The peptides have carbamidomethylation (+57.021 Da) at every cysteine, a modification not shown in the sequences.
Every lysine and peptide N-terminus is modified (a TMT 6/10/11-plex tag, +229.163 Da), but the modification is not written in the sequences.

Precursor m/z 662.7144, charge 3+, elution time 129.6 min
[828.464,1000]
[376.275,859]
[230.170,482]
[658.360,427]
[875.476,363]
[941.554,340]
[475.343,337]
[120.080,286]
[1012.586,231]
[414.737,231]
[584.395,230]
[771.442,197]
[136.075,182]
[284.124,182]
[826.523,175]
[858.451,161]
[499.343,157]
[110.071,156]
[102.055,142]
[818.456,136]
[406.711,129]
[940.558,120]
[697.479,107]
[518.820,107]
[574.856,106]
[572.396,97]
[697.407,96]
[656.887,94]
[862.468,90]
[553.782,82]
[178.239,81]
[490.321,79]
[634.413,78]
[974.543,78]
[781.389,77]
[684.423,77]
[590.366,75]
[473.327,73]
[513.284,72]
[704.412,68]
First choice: DLAEIGIAVGNNDVK
Chance of being right: 0.99
Mass error: +0.7 ppm
Matched intensity: 61%
Bond coverage: 11 of 14
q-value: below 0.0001
Protein: Kinesin-like protein (KIF5B, A0ABI7ZCH8)
Taxon: Felis catus
Interpreted peaks: imm E at 102.055, intact tag at 230.170, y(1)+ at 376.275, y(2)+ at 475.343, y(3)+ at 590.366, b(4)+ at 658.360, y(4)+ at 704.412, b(5)+ at 771.442, y(5)+ at 818.456, b(6)+ at 828.464, y(6)-NH3+ at 858.451, y(6)+ at 875.476, b(7)+ at 941.554, y(7)+ at 974.543, b(8)+ at 1012.586

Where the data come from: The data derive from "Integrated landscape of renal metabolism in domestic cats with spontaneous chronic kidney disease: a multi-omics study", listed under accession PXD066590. Organism: Felis catus. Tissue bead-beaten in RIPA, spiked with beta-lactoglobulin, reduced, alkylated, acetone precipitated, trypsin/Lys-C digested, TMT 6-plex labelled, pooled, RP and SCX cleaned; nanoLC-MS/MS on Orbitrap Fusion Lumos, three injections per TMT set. Sample details: material: kidney cortex. Digested with trypsin. What were the spectra measured on? Orbitrap Fusion Lumos.